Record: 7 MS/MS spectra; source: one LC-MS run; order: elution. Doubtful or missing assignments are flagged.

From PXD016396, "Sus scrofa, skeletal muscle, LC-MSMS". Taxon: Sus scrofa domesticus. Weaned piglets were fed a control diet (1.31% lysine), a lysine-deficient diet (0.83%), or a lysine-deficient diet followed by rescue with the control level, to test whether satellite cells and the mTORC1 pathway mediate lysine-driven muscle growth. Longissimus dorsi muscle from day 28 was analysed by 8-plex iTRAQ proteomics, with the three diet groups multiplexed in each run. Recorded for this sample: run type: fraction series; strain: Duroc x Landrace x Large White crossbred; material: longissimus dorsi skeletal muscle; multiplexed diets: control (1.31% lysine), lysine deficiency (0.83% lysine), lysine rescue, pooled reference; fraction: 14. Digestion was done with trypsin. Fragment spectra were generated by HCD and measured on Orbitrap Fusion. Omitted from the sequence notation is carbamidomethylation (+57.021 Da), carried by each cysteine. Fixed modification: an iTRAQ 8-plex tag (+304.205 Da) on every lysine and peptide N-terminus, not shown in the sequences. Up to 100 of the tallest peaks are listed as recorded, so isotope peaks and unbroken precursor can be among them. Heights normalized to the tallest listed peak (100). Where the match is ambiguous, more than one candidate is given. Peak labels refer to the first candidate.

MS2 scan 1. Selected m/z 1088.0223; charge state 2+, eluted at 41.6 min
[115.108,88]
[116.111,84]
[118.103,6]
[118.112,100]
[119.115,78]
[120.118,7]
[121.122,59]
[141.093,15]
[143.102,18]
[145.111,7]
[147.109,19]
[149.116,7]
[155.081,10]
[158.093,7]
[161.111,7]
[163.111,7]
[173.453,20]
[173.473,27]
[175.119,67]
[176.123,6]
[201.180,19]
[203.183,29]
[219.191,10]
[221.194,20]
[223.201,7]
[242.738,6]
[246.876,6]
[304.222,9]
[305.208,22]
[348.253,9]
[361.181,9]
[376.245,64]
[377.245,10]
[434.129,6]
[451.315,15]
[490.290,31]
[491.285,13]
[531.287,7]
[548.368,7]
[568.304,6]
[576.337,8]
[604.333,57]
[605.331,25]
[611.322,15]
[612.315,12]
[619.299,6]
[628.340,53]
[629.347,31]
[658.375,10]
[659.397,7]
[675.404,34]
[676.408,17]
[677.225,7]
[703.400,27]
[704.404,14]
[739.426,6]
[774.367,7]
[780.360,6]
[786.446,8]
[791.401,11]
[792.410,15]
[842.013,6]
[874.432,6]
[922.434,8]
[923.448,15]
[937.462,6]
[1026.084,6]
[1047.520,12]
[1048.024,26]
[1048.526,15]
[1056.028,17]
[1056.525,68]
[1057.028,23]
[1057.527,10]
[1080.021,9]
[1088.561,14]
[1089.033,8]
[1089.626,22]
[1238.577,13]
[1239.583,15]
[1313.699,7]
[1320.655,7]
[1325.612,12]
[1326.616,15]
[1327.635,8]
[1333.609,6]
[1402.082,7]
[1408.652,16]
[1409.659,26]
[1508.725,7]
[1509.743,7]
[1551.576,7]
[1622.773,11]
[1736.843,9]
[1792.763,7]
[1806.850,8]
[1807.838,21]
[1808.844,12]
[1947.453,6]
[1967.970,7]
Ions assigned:
175.12  y1 +R
361.18  y3 +AD
531.29  y5 +GI
628.34  y6 +P
791.40  y7 +Y
922.43  y8 +M
1238.58  y12
1325.61  y13 +S
376.25  b1 +A
490.29  b2 +N
604.33  b3 +N
703.40  b4 +V
937.46  b6 +M[+15.9949]S
158.09  y1-NH3
611.32  y6-NH3
774.37  y7-NH3
1408.65  y14-CH4SO
1088.56  b9-CH4SO
348.25  a1
576.34  a3
675.40  a4
1056.03  prec-CH4SO++
305.21  tag ion
115.11  tag reporter
116.11  tag reporter
118.10  tag reporter
118.11  tag reporter
119.12  tag reporter
120.12  tag reporter
121.12  tag reporter
176.12  y1 isotope
377.25  b1 isotope
605.33  b3 isotope
629.35  y6 isotope
676.41  a4 isotope
704.40  b4 isotope
1239.58  y12 isotope
1326.62  y13 isotope
1409.66  y14-CH4SO isotope
Sequence: ANNVM[+15.9949]SGGTTMYPGIADR (99%)

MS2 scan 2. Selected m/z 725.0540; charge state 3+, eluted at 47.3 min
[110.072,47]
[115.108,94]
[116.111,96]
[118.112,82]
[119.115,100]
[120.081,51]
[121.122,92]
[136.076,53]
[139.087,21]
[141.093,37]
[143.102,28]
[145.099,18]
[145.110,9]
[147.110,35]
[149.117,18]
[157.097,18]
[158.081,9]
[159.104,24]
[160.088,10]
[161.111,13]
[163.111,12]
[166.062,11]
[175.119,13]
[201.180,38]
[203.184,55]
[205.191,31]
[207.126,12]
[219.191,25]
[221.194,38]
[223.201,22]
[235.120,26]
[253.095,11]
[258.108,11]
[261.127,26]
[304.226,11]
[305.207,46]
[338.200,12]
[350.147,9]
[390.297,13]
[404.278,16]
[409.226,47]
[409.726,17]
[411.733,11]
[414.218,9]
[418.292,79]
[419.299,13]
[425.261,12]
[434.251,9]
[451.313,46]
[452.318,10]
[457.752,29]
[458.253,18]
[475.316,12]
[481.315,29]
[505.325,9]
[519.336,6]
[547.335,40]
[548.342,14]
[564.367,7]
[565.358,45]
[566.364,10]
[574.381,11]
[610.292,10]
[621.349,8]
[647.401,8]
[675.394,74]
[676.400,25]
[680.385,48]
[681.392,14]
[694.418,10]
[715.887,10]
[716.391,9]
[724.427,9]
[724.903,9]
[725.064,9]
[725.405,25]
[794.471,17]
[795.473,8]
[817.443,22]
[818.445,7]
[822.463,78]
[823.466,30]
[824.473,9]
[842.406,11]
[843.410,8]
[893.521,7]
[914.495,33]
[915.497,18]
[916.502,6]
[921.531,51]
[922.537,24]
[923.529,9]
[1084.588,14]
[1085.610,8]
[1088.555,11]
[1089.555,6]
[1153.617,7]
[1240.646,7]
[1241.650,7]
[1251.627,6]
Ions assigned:
451.31  y1 +K
565.36  y2 +N
680.39  y3 +D
817.44  y4 +H
409.23  y4++
914.50  y5 +P
457.75  y5++
1088.56  y7 +SS
1251.63  y8 +Y
418.29  b1 +I
547.34  b2 +E
675.39  b3 +Q
822.46  b4 +F
921.53  b5 +V
1084.59  b6 +Y
1153.62  b7-H2O
1240.65  b8-H2O
390.30  a1
647.40  a3
794.47  a4
235.12  int PH
258.11  int EQ
350.15  int PHD
110.07  immonium H
136.08  immonium Y
115.11  tag reporter
116.11  tag reporter
118.11  tag reporter
119.12  tag reporter
121.12  tag reporter
409.73  y4++ isotope
419.30  b1 isotope
452.32  y1 isotope
458.25  y5++ isotope
548.34  b2 isotope
566.36  y2 isotope
676.40  b3 isotope
681.39  y3 isotope
795.47  a4 isotope
818.45  y4 isotope
823.47  b4 isotope
824.47  b4 2nd isotope
915.50  y5 isotope
916.50  y5 2nd isotope
922.54  b5 isotope
1089.56  y7 isotope
1241.65  b8-H2O isotope
Sequence: IEQFVYSSPHDNK selected as M+1 (99%)

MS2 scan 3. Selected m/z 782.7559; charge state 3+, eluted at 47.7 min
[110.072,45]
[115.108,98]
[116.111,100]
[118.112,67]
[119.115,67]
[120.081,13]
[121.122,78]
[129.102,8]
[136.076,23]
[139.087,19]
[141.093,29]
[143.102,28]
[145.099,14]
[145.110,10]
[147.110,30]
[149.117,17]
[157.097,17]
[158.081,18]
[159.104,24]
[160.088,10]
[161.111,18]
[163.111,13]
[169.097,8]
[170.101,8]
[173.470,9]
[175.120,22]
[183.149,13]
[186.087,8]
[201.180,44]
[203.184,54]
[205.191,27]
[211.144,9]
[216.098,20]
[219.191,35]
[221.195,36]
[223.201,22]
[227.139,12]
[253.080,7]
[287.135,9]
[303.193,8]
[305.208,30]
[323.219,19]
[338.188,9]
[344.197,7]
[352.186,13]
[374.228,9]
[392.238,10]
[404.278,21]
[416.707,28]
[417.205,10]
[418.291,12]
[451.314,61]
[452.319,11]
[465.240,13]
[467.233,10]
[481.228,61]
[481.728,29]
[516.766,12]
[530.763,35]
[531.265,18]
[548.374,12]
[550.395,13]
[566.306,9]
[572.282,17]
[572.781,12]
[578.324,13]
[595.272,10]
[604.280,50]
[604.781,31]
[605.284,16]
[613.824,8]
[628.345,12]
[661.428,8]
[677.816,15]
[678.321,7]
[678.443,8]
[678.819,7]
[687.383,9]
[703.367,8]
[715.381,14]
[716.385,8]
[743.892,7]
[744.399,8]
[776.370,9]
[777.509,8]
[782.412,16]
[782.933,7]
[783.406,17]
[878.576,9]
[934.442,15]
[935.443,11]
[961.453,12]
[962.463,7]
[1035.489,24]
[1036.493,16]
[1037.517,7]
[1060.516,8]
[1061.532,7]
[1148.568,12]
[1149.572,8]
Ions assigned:
451.31  y1 +K
678.44  y3 +QV
777.51  y4 +V
392.24  b1 +S
566.31  b3 +SS
703.37  b4 +H
352.19  b4++
416.71  b5++ +E
961.45  b6 +E
481.23  b6++
1060.52  b7 +V
530.76  b7++
604.28  b8++ +M[+15.9949]
677.82  b9++ +F
595.27  b8-H2O++
110.07  immonium H
115.11  tag reporter
116.11  tag reporter
118.11  tag reporter
119.12  tag reporter
121.12  tag reporter
417.21  b5++ isotope
452.32  y1 isotope
481.73  b6++ isotope
531.27  b7++ isotope
604.78  b8++ isotope
605.28  b8++ 2nd isotope
678.32  b9++ isotope
678.82  b9++ 2nd isotope
962.46  b6 isotope
Sequence: SSSHEEVM[+15.9949]FLTVQVK selected as M+1 (99%)

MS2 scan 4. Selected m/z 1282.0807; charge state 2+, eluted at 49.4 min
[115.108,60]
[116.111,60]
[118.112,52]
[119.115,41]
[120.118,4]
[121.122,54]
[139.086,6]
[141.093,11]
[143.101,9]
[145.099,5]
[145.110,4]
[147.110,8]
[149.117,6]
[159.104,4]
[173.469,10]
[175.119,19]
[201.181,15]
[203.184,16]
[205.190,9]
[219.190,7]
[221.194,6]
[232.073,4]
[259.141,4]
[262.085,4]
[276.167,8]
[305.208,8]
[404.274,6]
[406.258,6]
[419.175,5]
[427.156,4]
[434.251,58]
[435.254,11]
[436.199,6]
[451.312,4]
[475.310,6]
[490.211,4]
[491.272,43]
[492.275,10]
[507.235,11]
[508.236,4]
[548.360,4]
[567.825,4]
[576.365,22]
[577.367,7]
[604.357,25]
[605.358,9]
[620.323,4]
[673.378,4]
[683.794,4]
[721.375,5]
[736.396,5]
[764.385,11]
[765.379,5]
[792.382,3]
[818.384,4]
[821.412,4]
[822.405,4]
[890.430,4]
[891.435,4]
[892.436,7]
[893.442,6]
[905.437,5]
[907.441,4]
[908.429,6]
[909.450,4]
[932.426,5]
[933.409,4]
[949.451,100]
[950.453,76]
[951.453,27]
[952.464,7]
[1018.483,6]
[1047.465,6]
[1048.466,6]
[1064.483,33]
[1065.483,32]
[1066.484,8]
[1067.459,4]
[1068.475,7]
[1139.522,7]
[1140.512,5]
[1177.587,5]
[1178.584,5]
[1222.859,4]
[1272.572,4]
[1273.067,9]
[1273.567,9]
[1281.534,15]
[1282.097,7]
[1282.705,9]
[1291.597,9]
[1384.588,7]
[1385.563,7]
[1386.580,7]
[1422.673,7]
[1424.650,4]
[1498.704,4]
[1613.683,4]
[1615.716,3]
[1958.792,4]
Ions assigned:
175.12  y1 +R
276.17  y2 +T
436.20  y3 +C
507.24  y4 +A
620.32  y5 +L
721.38  y6 +T
892.44  y8 +GN
949.45  y9 +G
1064.48  y10 +N[+0.9840]
1291.60  y12 +NI
1422.67  y13 +M
434.25  b1 +E
491.27  b2 +G
604.36  b3 +I
764.39  b4 +C
821.41  b5 +G
908.43  b6 +S
1068.48  b7 +C
1139.52  b8 +A
1384.59  b10 +MN
259.14  y2-NH3
419.18  y3-NH3
490.21  y4-NH3
818.38  y7-NH3
932.43  y9-NH3
1047.47  y10-NH3
890.43  b6-H2O
406.26  a1
576.37  a3
736.40  a4
232.07  int CA
262.09  int CT
115.11  tag reporter
116.11  tag reporter
118.11  tag reporter
119.12  tag reporter
120.12  tag reporter
121.12  tag reporter
435.25  b1 isotope
492.28  b2 isotope
508.24  y4 isotope
577.37  a3 isotope
605.36  b3 isotope
891.44  b6-H2O isotope
893.44  y8 isotope
950.45  y9 isotope
951.45  y9 2nd isotope
952.46  y9 3rd isotope
1048.47  y10-NH3 isotope
1065.48  y10 isotope
1066.48  y10 2nd isotope
Sequence: EGICGSCAMNIN[+0.9840]GGNTLACTR selected as M+2 (90%)

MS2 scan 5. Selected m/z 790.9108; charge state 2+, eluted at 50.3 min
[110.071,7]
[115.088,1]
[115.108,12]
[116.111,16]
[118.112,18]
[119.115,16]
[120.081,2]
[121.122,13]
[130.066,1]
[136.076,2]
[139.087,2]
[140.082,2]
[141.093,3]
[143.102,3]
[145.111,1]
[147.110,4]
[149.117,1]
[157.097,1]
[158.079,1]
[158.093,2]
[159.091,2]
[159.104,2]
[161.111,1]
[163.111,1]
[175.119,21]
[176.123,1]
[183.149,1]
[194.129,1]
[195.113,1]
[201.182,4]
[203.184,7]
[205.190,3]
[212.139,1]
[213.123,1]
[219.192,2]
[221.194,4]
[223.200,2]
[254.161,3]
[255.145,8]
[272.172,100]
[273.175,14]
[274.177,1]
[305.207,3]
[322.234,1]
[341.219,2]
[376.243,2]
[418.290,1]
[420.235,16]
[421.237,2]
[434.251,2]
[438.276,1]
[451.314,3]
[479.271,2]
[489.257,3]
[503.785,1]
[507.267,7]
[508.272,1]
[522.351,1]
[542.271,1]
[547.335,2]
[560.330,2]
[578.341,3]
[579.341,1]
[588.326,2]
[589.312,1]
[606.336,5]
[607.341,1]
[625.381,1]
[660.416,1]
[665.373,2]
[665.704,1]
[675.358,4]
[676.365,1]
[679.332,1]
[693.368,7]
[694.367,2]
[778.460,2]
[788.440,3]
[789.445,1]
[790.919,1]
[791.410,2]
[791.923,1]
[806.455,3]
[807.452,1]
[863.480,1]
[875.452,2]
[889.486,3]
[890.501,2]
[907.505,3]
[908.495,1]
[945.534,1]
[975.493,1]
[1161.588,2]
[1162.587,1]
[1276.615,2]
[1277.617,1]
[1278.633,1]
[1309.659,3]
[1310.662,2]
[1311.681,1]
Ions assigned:
175.12  y1 +R
272.17  y2 +P
975.49  y8
1161.59  y10 +SV
420.24  b1 +D
507.27  b2 +S
606.34  b3 +V
693.37  b4 +S
806.46  b5 +L
907.51  b6 +T
1309.66  b9 +WTD
158.09  y1-NH3
254.16  y2-H2O
255.15  y2-NH3
489.26  b2-H2O
588.33  b3-H2O
675.36  b4-H2O
788.44  b5-H2O
889.49  b6-H2O
479.27  a2
578.34  a3
665.37  a4
778.46  a5
790.92  prec++
159.09  immonium W
115.11  tag reporter
116.11  tag reporter
118.11  tag reporter
119.12  tag reporter
121.12  tag reporter
176.12  y1 isotope
273.18  y2 isotope
274.18  y2 2nd isotope
421.24  b1 isotope
508.27  b2 isotope
579.34  a3 isotope
607.34  b3 isotope
676.37  b4-H2O isotope
694.37  b4 isotope
789.45  b5-H2O isotope
807.45  b5 isotope
1162.59  y10 isotope
1310.66  b9 isotope
Sequence: DSVSLTWTDPR (99%)

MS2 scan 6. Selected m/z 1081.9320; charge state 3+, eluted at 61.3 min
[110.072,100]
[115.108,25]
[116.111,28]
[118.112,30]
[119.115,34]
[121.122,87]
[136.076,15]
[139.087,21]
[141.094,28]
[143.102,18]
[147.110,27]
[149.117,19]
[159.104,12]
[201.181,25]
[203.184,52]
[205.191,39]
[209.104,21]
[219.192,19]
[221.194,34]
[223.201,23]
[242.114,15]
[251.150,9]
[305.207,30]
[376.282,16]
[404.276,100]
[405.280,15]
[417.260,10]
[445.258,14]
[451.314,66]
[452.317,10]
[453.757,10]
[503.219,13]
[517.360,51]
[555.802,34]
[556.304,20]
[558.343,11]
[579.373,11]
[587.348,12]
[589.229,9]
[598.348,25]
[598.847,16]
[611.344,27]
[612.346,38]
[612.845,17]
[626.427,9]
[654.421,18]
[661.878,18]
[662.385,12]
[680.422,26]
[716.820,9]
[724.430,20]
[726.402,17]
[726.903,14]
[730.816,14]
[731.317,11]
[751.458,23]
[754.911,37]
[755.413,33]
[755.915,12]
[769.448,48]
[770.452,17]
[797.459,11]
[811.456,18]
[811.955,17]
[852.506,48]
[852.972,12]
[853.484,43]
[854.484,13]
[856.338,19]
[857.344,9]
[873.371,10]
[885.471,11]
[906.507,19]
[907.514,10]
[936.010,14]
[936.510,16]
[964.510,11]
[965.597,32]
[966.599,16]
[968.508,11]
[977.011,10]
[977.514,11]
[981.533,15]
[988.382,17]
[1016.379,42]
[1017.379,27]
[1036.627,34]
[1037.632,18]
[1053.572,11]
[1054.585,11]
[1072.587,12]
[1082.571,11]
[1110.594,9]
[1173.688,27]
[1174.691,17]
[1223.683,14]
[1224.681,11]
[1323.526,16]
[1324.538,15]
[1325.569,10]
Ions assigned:
451.31  y1 +K
579.37  y2 +Q
680.42  y3 +T
751.46  y4 +A
852.51  y5 +T
965.60  y6 +I
1036.63  y7 +A
1173.69  y8 +H
587.35  y8++
404.28  b1 +V
517.36  b2 +I
654.42  b3 +H
769.45  b4 +D
906.51  b5 +H
453.76  b5++
1053.57  b6 +F
1110.59  b7 +G
555.80  b7++
1223.68  b8 +I
612.35  b8++
661.88  b9++ +V
726.40  b10++ +E
754.91  b11++ +G
811.46  b12++ +L
977.01  b15-H2O++
376.28  a1
626.43  a3
209.10  int HA
251.15  int IH
110.07  immonium H
115.11  tag reporter
116.11  tag reporter
118.11  tag reporter
119.12  tag reporter
121.12  tag reporter
405.28  b1 isotope
452.32  y1 isotope
556.30  b7++ isotope
612.85  b8++ isotope
662.39  b9++ isotope
726.90  b10++ isotope
755.41  b11++ isotope
755.92  b11++ 2nd isotope
770.45  b4 isotope
811.96  b12++ isotope
907.51  b5 isotope
966.60  y6 isotope
977.51  b15-H2O++ isotope
1037.63  y7 isotope
1174.69  y8 isotope
1224.68  b8 isotope
Sequence: VIHDHFGIVEGLM[+15.9949]TTVHAITATQK selected as M+1 (99%)

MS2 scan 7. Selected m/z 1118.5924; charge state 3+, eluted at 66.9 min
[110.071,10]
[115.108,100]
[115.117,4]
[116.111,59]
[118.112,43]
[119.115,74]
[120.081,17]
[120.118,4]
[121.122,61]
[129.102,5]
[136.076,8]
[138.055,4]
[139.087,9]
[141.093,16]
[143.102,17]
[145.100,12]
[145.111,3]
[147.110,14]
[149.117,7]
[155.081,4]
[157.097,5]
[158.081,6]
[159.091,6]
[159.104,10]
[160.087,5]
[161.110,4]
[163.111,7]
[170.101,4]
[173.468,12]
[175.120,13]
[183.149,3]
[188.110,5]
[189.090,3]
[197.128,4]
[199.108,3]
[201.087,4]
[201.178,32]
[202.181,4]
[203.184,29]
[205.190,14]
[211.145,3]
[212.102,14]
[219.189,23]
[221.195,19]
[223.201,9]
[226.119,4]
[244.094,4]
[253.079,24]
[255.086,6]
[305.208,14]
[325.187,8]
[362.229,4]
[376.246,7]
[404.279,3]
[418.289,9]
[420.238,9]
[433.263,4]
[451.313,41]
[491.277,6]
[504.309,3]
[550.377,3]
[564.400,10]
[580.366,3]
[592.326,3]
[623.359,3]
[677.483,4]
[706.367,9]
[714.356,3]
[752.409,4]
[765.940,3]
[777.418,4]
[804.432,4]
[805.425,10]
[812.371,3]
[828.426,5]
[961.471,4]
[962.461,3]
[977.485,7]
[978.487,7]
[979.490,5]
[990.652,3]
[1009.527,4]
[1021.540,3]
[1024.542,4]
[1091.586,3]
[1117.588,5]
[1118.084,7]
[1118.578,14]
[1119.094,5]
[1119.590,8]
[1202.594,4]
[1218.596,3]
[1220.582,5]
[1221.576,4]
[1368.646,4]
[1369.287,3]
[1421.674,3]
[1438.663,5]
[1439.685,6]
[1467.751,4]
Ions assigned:
451.31  y1 +K
564.40  y2 +L
677.48  y3 +L
990.65  y6 +ALE
420.24  b1 +D
491.28  b2 +A
592.33  b3 +T
706.37  b4 +N
805.43  b5 +V
977.49  b7 +GD
1220.58  b10 +EGG
1438.66  b12 +FA
1421.67  b12-NH3
115.11  tag reporter
115.12  tag reporter
116.11  tag reporter
118.11  tag reporter
119.12  tag reporter
120.12  tag reporter
121.12  tag reporter
978.49  b7 isotope
979.49  b7 2nd isotope
1221.58  b10 isotope
Sequence: DATNVGDEGGFAPNILENNEALELLK selected as M+2 (80%) or something else (20%)